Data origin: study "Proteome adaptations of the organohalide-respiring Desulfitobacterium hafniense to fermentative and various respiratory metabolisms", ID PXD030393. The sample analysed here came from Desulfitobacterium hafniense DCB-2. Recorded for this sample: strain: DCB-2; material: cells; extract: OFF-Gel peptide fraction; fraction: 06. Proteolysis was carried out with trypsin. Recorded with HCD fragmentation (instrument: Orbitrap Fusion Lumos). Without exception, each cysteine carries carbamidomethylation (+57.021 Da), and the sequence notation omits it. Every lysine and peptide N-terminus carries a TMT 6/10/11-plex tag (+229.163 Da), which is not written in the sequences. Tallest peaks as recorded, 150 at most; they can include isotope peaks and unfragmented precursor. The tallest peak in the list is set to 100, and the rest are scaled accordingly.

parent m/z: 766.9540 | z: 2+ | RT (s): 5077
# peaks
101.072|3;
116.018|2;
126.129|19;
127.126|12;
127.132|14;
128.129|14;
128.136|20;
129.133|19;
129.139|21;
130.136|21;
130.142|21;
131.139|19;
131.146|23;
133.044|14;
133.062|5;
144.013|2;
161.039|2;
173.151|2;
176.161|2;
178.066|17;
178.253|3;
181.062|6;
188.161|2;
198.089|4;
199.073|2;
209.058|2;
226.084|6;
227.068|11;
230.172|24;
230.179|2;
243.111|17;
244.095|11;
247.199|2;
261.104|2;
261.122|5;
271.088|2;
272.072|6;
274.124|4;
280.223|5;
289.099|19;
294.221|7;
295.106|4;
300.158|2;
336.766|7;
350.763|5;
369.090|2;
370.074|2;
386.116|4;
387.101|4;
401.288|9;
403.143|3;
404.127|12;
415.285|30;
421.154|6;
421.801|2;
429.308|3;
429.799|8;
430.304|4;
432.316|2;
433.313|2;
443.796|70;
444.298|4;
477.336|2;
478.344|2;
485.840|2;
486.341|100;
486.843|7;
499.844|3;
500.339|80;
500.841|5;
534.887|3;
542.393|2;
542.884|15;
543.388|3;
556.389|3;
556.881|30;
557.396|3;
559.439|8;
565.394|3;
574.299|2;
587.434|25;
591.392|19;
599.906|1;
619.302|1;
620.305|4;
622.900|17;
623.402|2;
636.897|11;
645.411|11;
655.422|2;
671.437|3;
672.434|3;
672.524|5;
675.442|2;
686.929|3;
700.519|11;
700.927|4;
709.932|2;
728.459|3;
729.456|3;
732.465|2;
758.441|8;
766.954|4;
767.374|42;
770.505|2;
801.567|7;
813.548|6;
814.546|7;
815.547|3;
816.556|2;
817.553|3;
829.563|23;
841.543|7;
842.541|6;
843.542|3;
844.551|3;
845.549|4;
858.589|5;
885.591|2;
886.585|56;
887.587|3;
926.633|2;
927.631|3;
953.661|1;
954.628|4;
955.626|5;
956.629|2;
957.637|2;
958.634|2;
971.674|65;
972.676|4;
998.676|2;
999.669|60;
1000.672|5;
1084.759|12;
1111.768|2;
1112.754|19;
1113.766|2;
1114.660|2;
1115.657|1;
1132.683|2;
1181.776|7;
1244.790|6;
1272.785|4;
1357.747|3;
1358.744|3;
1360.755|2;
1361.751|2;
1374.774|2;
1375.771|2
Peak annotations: 101.072 -> Imm-Q | 126.129 -> reporter | 127.126 -> reporter | 127.132 -> reporter | 128.129 -> reporter | 128.136 -> reporter | 129.133 -> reporter | 129.139 -> reporter | 130.136 -> reporter | 130.142 -> reporter | 131.139 -> reporter | 131.146 -> reporter | 133.044 -> Imm-C(cam) | 133.062 -> y1 | 230.172 -> tag ion | 243.111 -> y2-H2O | 244.095 -> y2-NH3 | 261.104 -> int(CQ-CO) | 261.122 -> y2 | 274.124 -> int(IC) | 289.099 -> int(CQ) | 300.158 -> int(LEG) | 403.143 -> y3-H2O | 404.127 -> y3-NH3 | 421.154 -> y3 | 443.796 -> b4(2+) | 444.298 -> b4(2+) iso1 | 500.339 -> b5(2+) | 500.841 -> b5(2+) iso1 | 556.881 -> b6(2+) | 559.439 -> a1 | 587.434 -> b1 | 636.897 -> b7(2+) | 672.524 -> a2 | 700.519 -> b2 | 700.927 -> b8(2+) | 758.441 -> parent-NH3(2+) | 766.954 -> parent(2+) | 801.567 -> a3 | 829.563 -> b3 | 858.589 -> a4 | 886.585 -> b4 | 887.587 -> b4 iso1 | 971.674 -> a5 | 972.676 -> a5 iso1 | 999.669 -> b5 | 1000.672 -> b5 iso1 | 1084.759 -> a6 | 1112.754 -> b6 | 1113.766 -> b6 iso1 | 1244.790 -> a7 | 1272.785 -> b7
Proposed peptide: KLEGLICQN
Reliability: 0.99
Modifications: only the fixed ones
Formula: C61[13C]8H119N15[15N]2O19S
Precursor mass error: +8.9 ppm
Protein match: Phosphate transport regulator (Dhaf_4359, B8FVG2)
Protein positions: 28-36
Protein's organism: Desulfitobacterium hafniense
Specificity: one end was not made by the enzyme
Order not fixed by the main ion series: none